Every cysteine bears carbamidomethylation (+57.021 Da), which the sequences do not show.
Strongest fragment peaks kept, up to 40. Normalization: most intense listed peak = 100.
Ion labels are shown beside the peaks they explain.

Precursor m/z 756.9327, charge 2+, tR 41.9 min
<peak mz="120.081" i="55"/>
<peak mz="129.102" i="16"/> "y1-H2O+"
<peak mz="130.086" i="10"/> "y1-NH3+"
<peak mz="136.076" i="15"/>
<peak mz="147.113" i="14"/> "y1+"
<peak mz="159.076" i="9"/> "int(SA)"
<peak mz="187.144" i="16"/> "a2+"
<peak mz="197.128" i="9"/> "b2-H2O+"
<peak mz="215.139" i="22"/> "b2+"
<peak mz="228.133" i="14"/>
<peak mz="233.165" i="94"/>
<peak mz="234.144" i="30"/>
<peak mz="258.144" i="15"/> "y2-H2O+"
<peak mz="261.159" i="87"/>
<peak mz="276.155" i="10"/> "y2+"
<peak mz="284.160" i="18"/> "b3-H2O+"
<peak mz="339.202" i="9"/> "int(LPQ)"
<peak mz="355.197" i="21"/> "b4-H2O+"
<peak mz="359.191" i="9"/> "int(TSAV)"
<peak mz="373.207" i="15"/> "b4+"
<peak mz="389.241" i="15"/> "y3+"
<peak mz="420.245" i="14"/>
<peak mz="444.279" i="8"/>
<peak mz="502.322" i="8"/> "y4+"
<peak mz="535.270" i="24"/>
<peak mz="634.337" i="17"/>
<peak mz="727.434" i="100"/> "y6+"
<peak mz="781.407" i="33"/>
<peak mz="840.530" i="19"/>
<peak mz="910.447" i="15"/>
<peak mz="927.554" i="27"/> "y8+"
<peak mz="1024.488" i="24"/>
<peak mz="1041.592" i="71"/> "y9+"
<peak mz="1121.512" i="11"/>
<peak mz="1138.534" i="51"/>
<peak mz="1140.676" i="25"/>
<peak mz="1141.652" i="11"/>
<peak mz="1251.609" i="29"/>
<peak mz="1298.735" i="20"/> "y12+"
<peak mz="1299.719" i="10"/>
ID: LTSAVNSLPQLLEK
ID confidence: 0.99
Other candidates: nothing close
Explained intensity: 43%
Backbone bonds with an ion: 9 of 13
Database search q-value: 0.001

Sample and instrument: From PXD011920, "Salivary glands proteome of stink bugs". Sample conditions: material: salivary glands (mature females); extract: soluble protein, trypsin digest. The proteins were cleaved with trypsin. The peptides were measured on Q Exactive Plus.